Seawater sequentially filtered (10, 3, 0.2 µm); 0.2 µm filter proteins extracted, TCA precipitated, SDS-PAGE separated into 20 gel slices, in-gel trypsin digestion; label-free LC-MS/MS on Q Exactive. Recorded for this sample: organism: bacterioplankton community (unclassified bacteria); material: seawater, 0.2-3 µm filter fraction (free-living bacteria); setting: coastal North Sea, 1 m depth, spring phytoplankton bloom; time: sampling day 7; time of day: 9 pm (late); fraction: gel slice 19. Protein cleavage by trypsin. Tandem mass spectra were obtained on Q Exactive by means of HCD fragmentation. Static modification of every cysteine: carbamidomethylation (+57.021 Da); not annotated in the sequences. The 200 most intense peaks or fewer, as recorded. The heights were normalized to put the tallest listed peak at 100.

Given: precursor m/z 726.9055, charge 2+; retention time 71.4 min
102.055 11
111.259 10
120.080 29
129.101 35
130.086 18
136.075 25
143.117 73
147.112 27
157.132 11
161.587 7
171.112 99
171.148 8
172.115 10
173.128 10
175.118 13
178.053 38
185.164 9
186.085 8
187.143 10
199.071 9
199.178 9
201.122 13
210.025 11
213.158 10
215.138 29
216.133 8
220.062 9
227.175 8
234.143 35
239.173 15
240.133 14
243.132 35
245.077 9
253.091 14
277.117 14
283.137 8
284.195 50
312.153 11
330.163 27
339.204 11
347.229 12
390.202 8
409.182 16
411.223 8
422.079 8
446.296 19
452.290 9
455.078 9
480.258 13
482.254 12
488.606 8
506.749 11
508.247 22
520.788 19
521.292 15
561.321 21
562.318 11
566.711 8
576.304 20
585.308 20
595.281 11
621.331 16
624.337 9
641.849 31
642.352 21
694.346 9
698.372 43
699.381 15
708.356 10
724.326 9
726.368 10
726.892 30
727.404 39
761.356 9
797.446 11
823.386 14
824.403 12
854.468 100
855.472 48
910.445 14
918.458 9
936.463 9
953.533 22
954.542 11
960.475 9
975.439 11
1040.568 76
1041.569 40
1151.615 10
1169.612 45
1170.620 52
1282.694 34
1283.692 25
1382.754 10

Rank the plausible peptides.
1. AVLESVGVHDVLSK, probability 99%

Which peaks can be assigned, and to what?
imm E (102.06); y1-H2O (129.10); y1-NH3 (130.09); a2 (143.12); y1 (147.11); b2 (171.11); b2 M+1 (172.12); LS-CO internal (173.13); VL-CO internal (185.16); LS internal (201.12); VL internal (213.16); LE-CO internal (215.14); y2-H2O (216.13); y2 (234.14); LE internal (243.13); HD internal (253.09); b3 (284.20); LES-H2O internal (312.15); LES internal (330.16); y3 (347.23); GVHD internal (409.18); y4 (446.30); b5-H2O (482.25); y10²⁺ (520.79); y10²⁺ M+1 (521.29); y5 (561.32); y11-H2O²⁺ (576.30); y11²⁺ (585.31); y12²⁺ (641.85); y12²⁺ M+1 (642.35); y6 (698.37); y6 M+1 (699.38); y7 (797.45); y8 (854.47); y8 M+1 (855.47); y9 (953.53); y9 M+1 (954.54); y10 (1040.57); y10 M+1 (1041.57); y11 (1169.61); y11 M+1 (1170.62); y12 (1282.69); y12 M+1 (1283.69)

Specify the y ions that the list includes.
y1, y2, y3, y4, y5, y6, y7, y8, y9, y10, y11 and y12.

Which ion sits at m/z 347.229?
m/z 347.229 is due to y3, that is, the last 3 residues (LSK), charge 1+.

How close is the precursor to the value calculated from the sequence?
Calculation gives m/z 726.9065, hence an error of -1.3 ppm.